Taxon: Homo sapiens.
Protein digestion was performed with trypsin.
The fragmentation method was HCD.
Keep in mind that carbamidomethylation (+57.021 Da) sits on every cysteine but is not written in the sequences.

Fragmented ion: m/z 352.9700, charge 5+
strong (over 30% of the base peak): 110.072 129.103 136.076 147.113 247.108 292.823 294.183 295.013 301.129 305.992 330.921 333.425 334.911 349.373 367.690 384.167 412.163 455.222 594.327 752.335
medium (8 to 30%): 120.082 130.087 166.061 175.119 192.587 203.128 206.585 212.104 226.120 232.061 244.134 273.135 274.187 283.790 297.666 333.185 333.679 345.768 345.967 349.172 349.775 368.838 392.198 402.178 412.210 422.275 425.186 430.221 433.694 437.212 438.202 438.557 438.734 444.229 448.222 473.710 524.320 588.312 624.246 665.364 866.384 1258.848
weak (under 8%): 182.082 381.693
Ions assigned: y1 +K = 147.113; y2 +F = 294.183; y3 +K = 422.275; y5 +GD = 594.327; y5^2 = 297.666; y6 +A = 665.364; y6^2 = 333.185; y8^2 +PN = 438.734; y8^3 = 292.823; y11^3 +DKN[Deamidated] = 412.210; y1-H2O = 129.103; y1-NH3 = 130.087; y3-NH3^2 = 203.128; y7-NH3^2 = 381.693; y8-NH3^2 = 430.221; b3-H2O = 412.163; b3-H2O^2 = 206.585; b5-H2O = 624.246; b6-H2O = 752.335; a3 = 402.178; prec-H2O^5 = 349.373; int(PN) = 212.104; int(YH-CO) = 273.135; int(YH) = 301.129; int(GDKF) = 448.222; imm. H = 110.072; imm. F = 120.082; imm. Y = 136.076
Sequences that fit: {"EYHPDKN[Deamidated]PNAGDKFK": "toss-up", "EYHPDKNPN[Deamidated]AGDKFK": "long shot", "EYHPDKNPNAGDKFK with an M+1 precursor": "long shot"}
Organism: Homo sapiens
Observed mass: 1759.814 Da